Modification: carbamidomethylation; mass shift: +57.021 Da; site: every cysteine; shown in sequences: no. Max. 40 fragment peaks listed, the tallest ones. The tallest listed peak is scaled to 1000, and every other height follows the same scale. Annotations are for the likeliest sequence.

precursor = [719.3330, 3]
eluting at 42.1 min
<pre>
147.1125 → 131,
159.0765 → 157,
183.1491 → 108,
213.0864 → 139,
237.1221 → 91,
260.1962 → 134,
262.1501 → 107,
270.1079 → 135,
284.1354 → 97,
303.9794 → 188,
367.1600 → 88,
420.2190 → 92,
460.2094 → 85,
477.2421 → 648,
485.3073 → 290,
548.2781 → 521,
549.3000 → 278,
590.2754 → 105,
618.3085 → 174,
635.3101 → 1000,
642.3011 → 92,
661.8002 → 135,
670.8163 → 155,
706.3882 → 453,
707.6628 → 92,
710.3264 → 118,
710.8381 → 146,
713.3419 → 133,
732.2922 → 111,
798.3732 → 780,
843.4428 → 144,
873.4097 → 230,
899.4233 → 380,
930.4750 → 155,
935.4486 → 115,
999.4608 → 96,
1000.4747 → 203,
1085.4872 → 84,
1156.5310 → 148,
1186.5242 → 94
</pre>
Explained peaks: y2+ +SR = 262.1501; y4+ +SA = 420.2190; y5+ +G = 477.2421; y6+ +A = 548.2781; y7+ +S = 635.3101; y8+ +Y = 798.3732; y9+ +T = 899.4233; y10+ +T = 1000.4747; y12+ +DA = 1186.5242; y13++ +P = 642.3011; y19++ = 999.4608; b2+ +AS = 159.0765; b6+ = 590.2754; b8+ +PW = 873.4097; b10+ +PD = 1085.4872; b11+ +A = 1156.5310; y5-NH3+ = 460.2094; b3-H2O+ = 270.1079; b13-H2O++ = 670.8163; internal-PD = 213.0864
Top candidate: ASESSKPWPDATTYSAGSASR
Conf.: 0.99
Modified residues: none
Monoisotopic mass: 2154.9818 Da
Backbone bonds with an ion: 13 of 20
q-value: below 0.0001
Protein match: Thyroid hormone receptor associated protein 3 (THRAP3, A0A3Q1NI32)
Species: Bos taurus
Observed mass: 2154.977 Da
Stretches of unproven order: A1-S2, E3-K6, P7-W8, S18-A19, S20-R21

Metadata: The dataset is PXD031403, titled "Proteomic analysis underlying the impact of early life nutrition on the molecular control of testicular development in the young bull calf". The sample was sourced from Bos taurus. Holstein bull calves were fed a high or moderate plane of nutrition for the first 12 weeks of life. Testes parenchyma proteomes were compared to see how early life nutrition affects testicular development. Conditions of this sample: material: testes parenchyma. The digesting enzyme was trypsin. Spectra were acquired by HCD fragmentation; the instrument was Q Exactive.